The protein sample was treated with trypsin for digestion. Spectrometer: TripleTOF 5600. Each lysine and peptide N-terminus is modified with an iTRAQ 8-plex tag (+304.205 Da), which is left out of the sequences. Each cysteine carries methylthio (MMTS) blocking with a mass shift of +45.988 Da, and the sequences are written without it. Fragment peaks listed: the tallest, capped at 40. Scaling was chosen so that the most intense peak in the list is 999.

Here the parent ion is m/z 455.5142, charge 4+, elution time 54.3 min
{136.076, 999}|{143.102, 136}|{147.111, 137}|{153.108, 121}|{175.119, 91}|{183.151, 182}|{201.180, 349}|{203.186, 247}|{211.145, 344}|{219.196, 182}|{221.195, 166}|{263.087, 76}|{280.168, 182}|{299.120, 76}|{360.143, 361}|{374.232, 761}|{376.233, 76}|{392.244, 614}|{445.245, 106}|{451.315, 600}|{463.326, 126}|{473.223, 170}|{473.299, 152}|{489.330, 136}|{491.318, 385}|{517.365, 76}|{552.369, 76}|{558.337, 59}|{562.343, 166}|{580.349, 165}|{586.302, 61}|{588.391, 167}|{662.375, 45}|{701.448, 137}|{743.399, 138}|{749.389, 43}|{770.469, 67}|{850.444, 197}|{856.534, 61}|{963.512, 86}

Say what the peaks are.
* 136.08 = Imm-Y
* 392.24 = b1
* 451.32 = y1
* 491.32 = b2
* 360.14 = internal-PLC
* 211.15 = internal-PL
* 850.44 = b5
* 473.22 = internal-PLCI
* 562.34 = y2-H2O
* 580.35 = y2
* 473.30 = b2-H2O
* 701.45 = b4
* 963.51 = b6
* 263.09 = internal-LC

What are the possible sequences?
SVPLCILYEK [0.99]